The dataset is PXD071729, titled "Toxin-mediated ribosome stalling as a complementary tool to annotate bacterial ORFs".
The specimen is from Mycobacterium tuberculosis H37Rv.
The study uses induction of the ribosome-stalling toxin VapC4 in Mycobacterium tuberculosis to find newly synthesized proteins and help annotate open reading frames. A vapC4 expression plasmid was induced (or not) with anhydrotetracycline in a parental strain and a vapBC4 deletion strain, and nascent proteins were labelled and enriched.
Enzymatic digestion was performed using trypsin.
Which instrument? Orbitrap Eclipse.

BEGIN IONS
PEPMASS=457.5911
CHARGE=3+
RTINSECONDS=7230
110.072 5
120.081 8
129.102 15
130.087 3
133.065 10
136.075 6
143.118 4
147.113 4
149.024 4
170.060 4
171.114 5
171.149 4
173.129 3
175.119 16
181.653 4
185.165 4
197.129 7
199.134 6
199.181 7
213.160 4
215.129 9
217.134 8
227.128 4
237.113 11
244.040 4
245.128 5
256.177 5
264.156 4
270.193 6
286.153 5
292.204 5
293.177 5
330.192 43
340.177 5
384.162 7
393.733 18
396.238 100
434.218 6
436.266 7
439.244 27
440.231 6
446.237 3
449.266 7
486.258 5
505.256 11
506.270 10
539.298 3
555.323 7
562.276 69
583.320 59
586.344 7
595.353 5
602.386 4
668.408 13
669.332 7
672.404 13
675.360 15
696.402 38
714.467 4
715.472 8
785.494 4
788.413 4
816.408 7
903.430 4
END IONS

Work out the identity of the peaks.
143.118 = int. IG-CO, 171.114 = int. IG, 175.119 = y_1, 197.129 = int. VP, 256.177 = b_2, 286.153 = y_2-NH3, 396.238 = b_7-H2O(2+), 434.218 = y_3, 436.266 = b_4-H2O, 505.256 = y_4, 555.323 = a_5, 562.276 = y_5, 583.320 = b_5, 668.408 = a_6, 675.360 = y_6, 696.402 = b_6

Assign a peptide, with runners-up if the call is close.
RVPTELIGAMQR, 0.99